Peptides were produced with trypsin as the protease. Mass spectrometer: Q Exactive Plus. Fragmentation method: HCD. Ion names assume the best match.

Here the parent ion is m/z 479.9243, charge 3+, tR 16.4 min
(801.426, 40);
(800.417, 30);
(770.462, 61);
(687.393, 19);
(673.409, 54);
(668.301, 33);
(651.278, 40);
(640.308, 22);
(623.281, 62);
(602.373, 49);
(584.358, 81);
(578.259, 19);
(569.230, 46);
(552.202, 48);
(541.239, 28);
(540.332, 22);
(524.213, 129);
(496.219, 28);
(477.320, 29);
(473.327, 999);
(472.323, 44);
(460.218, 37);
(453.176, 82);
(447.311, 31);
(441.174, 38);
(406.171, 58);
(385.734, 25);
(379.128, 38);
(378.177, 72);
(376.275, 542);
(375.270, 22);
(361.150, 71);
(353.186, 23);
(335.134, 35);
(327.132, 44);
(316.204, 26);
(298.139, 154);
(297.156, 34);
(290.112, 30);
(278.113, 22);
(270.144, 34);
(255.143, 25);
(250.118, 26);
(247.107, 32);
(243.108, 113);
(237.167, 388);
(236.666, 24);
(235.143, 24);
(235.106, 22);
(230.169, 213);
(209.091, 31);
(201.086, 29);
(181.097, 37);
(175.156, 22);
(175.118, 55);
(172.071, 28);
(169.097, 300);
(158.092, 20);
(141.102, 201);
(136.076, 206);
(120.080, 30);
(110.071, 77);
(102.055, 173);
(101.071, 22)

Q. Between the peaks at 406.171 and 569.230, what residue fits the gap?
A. For a gap of 163.059, the match is tyrosine (Y), with residue mass 163.063.

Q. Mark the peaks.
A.
- a2, 101.071
- E immonium, 102.055
- Y immonium, 136.076
- int. PA-CO, 141.102
- int. PA, 169.097
- int. GN, 172.071
- int. AE, 201.086
- intact tag, 230.169
- y2^2, 237.167
- b3, 243.108
- int. NY-CO, 250.118
- int. NY, 278.113
- int. PAE, 298.139
- int. YY, 327.132
- int. GNY, 335.134
- y1, 376.275
- a4, 378.177
- y5^2, 385.734
- b4, 406.171
- int. NYY, 441.174
- y2, 473.327
- a5, 541.239
- b5-NH3, 552.202
- b5, 569.230
- y3-H2O, 584.358
- y3, 602.373
- a6, 640.308
- b6-NH3, 651.278
- b6, 668.301
- y4, 673.409
- y5, 770.462

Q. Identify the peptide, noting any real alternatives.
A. AGNYYVPAEPK[TMT6plex]
P(correct): 99%

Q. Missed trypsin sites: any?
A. Missed cleavages: none.

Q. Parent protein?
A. Large ribosomal subunit protein uL30 (RPL7, Q5ZJ56), residues 76 to 86.

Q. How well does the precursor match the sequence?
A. The m/z calculates to 479.9240, so the error is +0.6 ppm.